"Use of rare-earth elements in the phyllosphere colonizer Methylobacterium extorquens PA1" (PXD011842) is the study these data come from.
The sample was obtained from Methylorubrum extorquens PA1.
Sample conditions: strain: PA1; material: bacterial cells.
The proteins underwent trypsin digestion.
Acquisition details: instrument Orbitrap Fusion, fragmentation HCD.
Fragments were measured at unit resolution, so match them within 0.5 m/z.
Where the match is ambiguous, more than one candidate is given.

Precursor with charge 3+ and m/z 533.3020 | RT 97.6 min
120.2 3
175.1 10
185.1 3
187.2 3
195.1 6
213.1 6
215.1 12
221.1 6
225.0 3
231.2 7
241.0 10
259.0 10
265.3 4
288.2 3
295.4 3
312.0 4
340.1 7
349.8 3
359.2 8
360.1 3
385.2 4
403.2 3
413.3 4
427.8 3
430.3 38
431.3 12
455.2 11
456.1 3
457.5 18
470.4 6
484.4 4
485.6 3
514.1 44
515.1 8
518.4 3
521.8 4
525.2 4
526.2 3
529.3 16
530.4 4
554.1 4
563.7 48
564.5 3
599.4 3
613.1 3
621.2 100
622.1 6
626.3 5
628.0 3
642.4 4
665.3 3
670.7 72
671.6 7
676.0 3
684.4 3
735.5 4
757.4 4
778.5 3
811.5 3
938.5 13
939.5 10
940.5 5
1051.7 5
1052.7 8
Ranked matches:
1. EEVDVLRDLVAALR - firm
Monoisotopic mass: 1596.8835 Da | Error: +0.4 ppm | Bonds covered: 12 of 13 | Taxon: Methylorubrum extorquens | Order not fixed by the main ion series: none
Assigned peaks: 175.1 y1 +R, 288.2 y2 +L, 359.2 y3 +A, 430.3 y4 +A, 529.3 y5 +V, 642.4 y6 +L, 757.4 y7 +D, 457.5 y8++ +R, 514.1 y9++ +L, 563.7 y10++ +V, 621.2 y11++ +D, 670.7 y12++ +V, 259.0 b2 +EE, 241.0 b2-H2O, 455.2 b4-H2O, 938.5 b8-H2O, 231.2 a2, 360.1 y3 13C, 431.3 y4 13C, 456.1 b4-H2O 13C, 530.4 y5 13C, 939.5 b8-H2O 13C